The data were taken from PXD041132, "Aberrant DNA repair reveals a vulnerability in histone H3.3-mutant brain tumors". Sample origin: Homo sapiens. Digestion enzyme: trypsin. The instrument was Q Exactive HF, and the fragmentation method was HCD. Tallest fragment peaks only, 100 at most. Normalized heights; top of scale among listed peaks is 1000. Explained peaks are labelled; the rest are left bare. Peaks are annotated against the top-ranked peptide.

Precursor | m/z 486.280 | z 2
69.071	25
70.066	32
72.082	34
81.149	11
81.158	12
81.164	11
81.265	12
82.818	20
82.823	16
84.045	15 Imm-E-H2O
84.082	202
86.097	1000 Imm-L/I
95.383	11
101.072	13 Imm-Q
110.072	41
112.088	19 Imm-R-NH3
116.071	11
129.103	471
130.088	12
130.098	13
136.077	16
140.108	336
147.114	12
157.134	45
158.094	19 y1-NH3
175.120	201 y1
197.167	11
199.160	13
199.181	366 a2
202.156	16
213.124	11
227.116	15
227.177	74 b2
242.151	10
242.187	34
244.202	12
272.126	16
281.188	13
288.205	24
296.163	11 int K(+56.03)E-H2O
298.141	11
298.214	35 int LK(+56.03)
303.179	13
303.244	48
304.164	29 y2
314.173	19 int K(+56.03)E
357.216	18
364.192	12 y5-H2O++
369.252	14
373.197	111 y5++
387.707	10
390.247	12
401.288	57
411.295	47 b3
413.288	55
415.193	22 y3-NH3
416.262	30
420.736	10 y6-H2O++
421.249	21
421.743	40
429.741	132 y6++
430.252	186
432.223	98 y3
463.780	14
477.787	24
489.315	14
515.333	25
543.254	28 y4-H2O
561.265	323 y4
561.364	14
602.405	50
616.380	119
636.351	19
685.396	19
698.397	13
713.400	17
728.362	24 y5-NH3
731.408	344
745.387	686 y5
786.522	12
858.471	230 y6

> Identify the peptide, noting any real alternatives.
ILK(+56.03)EQER
Confidence: good, 90%

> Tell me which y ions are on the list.
y1, y2, y3, y4, y5 and y6.

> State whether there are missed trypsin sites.
Count: 0.

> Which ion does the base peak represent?
The peak at m/z 86.097 belongs to Imm-L/I, i.e. the immonium ion of leucine or isoleucine.